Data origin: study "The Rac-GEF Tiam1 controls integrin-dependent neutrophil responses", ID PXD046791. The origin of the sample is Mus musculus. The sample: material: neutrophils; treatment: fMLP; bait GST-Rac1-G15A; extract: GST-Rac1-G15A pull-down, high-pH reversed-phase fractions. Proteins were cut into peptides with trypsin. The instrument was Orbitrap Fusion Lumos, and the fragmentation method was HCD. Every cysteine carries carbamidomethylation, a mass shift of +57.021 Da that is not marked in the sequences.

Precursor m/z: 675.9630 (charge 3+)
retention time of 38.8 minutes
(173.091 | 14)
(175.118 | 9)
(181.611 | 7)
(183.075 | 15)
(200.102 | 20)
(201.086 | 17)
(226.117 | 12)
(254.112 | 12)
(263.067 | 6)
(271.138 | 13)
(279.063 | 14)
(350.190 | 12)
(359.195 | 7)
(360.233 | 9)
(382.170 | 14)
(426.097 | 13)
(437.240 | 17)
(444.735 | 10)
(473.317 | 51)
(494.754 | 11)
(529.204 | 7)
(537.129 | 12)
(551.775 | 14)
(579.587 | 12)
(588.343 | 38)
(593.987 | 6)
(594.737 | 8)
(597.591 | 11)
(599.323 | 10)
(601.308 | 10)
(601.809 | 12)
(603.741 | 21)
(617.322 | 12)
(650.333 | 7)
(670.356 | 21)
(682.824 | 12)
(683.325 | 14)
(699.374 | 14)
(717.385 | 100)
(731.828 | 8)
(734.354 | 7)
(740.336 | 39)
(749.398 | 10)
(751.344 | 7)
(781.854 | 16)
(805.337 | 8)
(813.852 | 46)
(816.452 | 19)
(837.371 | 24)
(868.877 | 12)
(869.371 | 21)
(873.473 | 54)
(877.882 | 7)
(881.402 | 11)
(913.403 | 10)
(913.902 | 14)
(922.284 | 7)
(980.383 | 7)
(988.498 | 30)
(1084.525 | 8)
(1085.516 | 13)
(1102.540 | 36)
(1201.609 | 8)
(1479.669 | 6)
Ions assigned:
ion	m/z
a(2)	173.091
b(2)-H2O	183.075
internal-AQ	200.102
b(2)	201.086
b(3)-H2O	254.112
internal-M[+15.9949]D	263.067
internal-AAQ	271.138
internal-DM[+31.9898]	279.063
y(6)-H2O^2	350.190
y(6)^2	359.195
y(3)	360.233
b(4)-H2O	382.170
internal-M[+15.9949]DM[+31.9898]	426.097
y(8)^2	437.240
y(4)	473.317
y(9)^2	494.754
b(5)-H2O	529.204
y(10)^2	551.775
y(5)	588.343
y(11)^2	601.308
y(11)^2+i	601.809
y(12)^2	682.824
y(12)^2+i	683.325
y(6)-H2O	699.374
y(6)	717.385
y(13)-NH3^2	731.828
y(13)^2	740.336
y(14)-CH4SO^2	781.854
y(14)-NH3^2	805.337
y(14)^2	813.852
y(7)	816.452
y(15)-H2O^2	868.877
y(15)-NH3^2	869.371
y(8)	873.473
y(15)^2	877.882
y(16)-CH4SO^2	881.402
y(16)^2	913.403
y(16)^2+i	913.902
y(9)	988.498
y(10)-H2O	1084.525
y(10)-NH3	1085.516
y(10)	1102.540
y(11)	1201.609
y(13)	1479.669
Proposed peptide: EAAQM[+15.9949]DM[+31.9898]VNDGVEDLRGK - 90%
Modified residues: oxidation on M5 and dioxidation on M7
Elemental formula: C79H132N24O34S2
Calculated mass: 2024.8779 Da
Share of listed intensity explained: 79%
Bond coverage: 14 of 17
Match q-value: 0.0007
From protein: Glutathione S-transferase P 1 (Gstp1, P19157)
Location: 86-103
Neutral mass: 2024.867 Da
Stretches of unproven order: E1-A2, R16-K18